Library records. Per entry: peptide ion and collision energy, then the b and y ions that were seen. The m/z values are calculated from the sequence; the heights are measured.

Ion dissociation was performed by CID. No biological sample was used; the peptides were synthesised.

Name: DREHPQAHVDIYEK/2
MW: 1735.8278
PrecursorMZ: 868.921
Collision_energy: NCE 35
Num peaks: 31
276.155 3 y(2)
401.178 5 b(3)
439.219 15 y(3)
486.226 6 b(8)^2+
535.760 11 b(9)^2+
538.237 33 b(4)
551.780 1 y(9)^2+
552.303 40 y(4)
593.273 50 b(10)^2+
600.306 2 y(10)^2+
649.815 27 b(11)^2+
667.330 23 y(5)
668.836 6 y(11)^2+
731.347 32 b(12)^2+
733.357 2 y(12)^2+
763.348 14 b(6)
766.398 12 y(6)
795.868 100 b(13)^2+
811.408 96 y(13)^2+
834.385 22 b(7)
903.457 13 y(7)
971.444 16 b(8)
974.494 8 y(8)
1070.513 30 b(9)
1185.540 73 b(10)
1199.605 39 y(10)
1298.624 24 b(11)
1336.664 6 y(11)
1461.687 7 b(12)
1465.707 2 y(12)
1590.729 2 b(13)

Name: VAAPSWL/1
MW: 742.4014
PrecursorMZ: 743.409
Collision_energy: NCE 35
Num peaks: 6
318.181 7 y(2)
426.235 3 b(5)
502.266 100 y(4)
573.303 28 y(5)
612.314 54 b(6)
644.340 1 y(6)

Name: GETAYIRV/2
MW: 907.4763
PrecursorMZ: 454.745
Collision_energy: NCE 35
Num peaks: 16
187.071 30 b(2)
274.187 30 y(2)
275.671 4 y(4)^2+
288.119 19 b(3)
311.190 4 y(5)^2+
359.156 33 b(4)
361.713 54 y(6)^2+
387.271 61 y(3)
396.206 100 b(7)^2+
426.235 30 y(7)^2+
522.219 27 b(5)
550.335 91 y(4)
621.372 33 y(5)
635.304 27 b(6)
722.420 54 y(6)
791.405 47 b(7)

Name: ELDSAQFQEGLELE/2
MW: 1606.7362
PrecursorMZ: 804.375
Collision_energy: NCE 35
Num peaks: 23
243.134 1 b(2)
261.145 28 y(2)
358.161 6 b(3)
390.187 23 y(3)
445.193 9 b(4)
503.271 12 y(4)
516.230 18 b(5)
560.293 34 y(5)
644.289 66 b(6)
689.335 63 y(6)
791.357 55 b(7)
817.394 47 y(7)
919.416 49 b(8)
964.462 97 y(8)
1048.458 43 b(9)
1092.521 24 y(9)
1105.480 10 b(10)
1163.558 13 y(10)
1218.564 70 b(11)
1250.590 14 y(11)
1347.606 100 b(12)
1365.617 6 y(12)
1460.690 12 b(13)

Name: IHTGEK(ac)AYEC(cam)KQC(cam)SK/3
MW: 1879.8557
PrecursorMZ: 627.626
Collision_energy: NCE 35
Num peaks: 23
234.145 5 y(2)
251.150 19 b(2)
352.198 2 b(3)
394.175 2 y(3)
405.683 7 y(6)^2+
470.205 1 y(7)^2+
522.234 3 y(4)
551.736 2 y(8)^2+
587.255 2 y(9)^2+
616.274 26 b(10)^2+
650.329 1 y(5)
672.308 5 y(10)^2+
736.829 1 y(11)^2+
744.351 1 b(12)^2+
765.340 37 y(12)^2+
779.405 1 b(7)
810.360 3 y(6)
815.864 100 y(13)^2+
867.882 3 b(14)^2+
884.393 2 y(14)^2+
939.402 2 y(7)
1071.510 1 b(9)
1102.466 1 y(8)

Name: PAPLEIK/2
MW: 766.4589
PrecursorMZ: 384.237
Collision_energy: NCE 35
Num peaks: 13
147.113 7 y(1)
169.097 29 b(2)
251.665 2 y(4)^2+
260.197 31 y(2)
266.150 2 b(3)
300.192 15 y(5)^2+
335.710 5 y(6)^2+
379.234 4 b(4)
502.324 4 y(4)
508.277 26 b(5)
599.376 100 y(5)
621.361 6 b(6)
670.413 10 y(6)

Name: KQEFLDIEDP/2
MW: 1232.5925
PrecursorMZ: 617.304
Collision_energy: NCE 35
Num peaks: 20
231.098 26 y(2)
257.161 2 b(2)
360.140 8 y(3)
381.195 1 b(6)^2+
386.203 6 b(3)
437.737 2 b(7)^2+
473.224 28 y(4)
502.258 21 b(8)^2+
533.272 10 b(4)
559.772 44 b(9)^2+
588.251 46 y(5)
646.356 40 b(5)
701.335 8 y(6)
761.383 27 b(6)
848.404 6 y(7)
874.467 31 b(7)
977.446 3 y(8)
1003.509 61 b(8)
1105.505 1 y(9)
1118.536 100 b(9)

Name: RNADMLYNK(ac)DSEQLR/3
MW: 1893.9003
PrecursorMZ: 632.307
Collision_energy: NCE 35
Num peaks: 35
208.634 1 y(3)^2+
229.111 1 b(4)^2+
271.151 4 b(2)
288.203 20 y(2)
294.632 3 b(5)^2+
316.672 8 y(5)^2+
342.188 3 b(3)
351.174 8 b(6)^2+
374.185 15 y(6)^2+
416.262 46 y(3)
432.705 17 b(7)^2+
457.215 13 b(4)
459.238 15 y(7)^2+
489.727 16 b(8)^2+
516.259 69 y(8)^2+
545.304 21 y(4)
574.779 100 b(9)^2+
588.256 41 b(5)
597.791 42 y(9)^2+
632.336 2 y(5)
654.333 5 y(10)^2+
675.809 50 b(11)^2+
701.340 65 b(6)
719.853 11 y(11)^2+
740.330 17 b(12)^2+
747.363 80 y(6)
777.367 13 y(12)^2+
804.360 53 b(13)^2+
860.902 81 b(14)^2+
864.403 46 b(7)
917.469 18 y(7)
978.446 17 b(8)
1031.512 15 y(8)
1148.552 3 b(9)
1194.575 3 y(9)